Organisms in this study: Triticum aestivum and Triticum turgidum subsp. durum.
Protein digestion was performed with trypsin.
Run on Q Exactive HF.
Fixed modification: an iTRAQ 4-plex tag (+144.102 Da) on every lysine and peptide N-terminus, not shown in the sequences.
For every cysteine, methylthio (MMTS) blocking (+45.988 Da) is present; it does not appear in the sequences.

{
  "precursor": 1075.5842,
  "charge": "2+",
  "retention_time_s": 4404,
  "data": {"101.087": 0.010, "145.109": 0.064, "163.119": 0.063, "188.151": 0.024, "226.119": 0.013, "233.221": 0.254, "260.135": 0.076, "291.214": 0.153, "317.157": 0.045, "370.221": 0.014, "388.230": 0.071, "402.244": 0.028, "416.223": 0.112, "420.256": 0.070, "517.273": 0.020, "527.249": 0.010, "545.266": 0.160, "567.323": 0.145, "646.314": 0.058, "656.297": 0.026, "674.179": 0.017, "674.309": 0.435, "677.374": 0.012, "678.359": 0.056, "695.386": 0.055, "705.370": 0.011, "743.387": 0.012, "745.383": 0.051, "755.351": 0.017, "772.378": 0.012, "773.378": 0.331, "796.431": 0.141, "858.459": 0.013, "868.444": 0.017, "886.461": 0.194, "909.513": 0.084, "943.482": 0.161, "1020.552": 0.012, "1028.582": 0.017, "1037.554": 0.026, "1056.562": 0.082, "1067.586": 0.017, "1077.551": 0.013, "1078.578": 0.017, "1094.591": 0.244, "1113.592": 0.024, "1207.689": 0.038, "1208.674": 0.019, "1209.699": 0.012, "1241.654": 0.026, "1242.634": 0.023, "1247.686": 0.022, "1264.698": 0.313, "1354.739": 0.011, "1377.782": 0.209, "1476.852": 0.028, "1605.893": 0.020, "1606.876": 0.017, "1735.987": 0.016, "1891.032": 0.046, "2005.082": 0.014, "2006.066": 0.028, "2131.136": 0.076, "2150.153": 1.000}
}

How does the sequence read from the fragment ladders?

The neutral mass of the precursor (m/z 1075.5842, 2+) is 2149.154 Da.

From the C-terminus, the y series, with water plus one proton (19.018) as its origin:
y1 291.214: +272.196 = K(+144.10)
y2 420.256: +129.042 = E
y3 567.323: +147.067 = F
y4 695.386: +128.063 = Q
y5 796.431: +101.045 = T
y6 909.513: +113.082 = L/I
y8 1094.591: +185.078 = tentatively A + N, or G + Q, order unknown
y10 1264.698: +170.107 = tentatively A + V, or G + L/I, order unknown
y11 1377.782: +113.084 = L/I
y12 1476.852: +99.070 = V
y13 1605.893: +129.041 = E
y(n) 1891.032: +285.139 = tentatively E + R, or V + W, order unknown
Interval from the last y ion to the full peptide (MH+): 259.13 = a gap consistent with D, after taking off the terminal +144.10

b series (read from the N-terminus; start 1.007, a proton):
b1 260.135: +259.128 = a gap consistent with D, after taking off the terminal +144.10
b2 317.157: +57.022 = G
b3 416.223: +99.066 = V
b4 545.266: +129.043 = E
b5 674.309: +129.043 = E
b6 773.378: +99.069 = V
b7 886.461: +113.083 = L/I
b8 943.482: +57.021 = G
b9 1056.562: +113.080 = L/I
b10 1113.592: +57.030 = G
b11 1241.654: +128.062 = Q
b12 1354.739: +113.085 = L/I

The steps fix [259.128 Da]GVEEVLGLGQLTQFEK, where a mass stands for residues that they leave open. Each L may be isoleucine.

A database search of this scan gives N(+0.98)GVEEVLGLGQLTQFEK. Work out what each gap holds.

- (+144.10)-N(+0.98): calculated 259.129, observed 259.128
The whole peptide comes to 2149.151 Da, against 2149.154 measured.

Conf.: confident, 99%
Peak annotations:
ion	m/z
cleaved tag	145.109
b1	260.135
y1	291.214
b2	317.157
a3	388.230
y2-H2O	402.244
b3	416.223
y2	420.256
a4	517.273
b4	545.266
y3	567.323
a5	646.314
b5-H2O	656.297
b5	674.309
y4-H2O	677.374
y4-NH3	678.359
y4	695.386
a6	745.383
b6	773.378
y5	796.431
b7-H2O	868.444
b7	886.461
y6	909.513
b8	943.482
y7-NH3	1020.552
b9	1056.562
y8	1094.591
b10	1113.592
b11	1241.654
y10	1264.698
b12	1354.739
y11	1377.782
y12	1476.852
y13	1605.893
y16	1891.032
prec	2150.153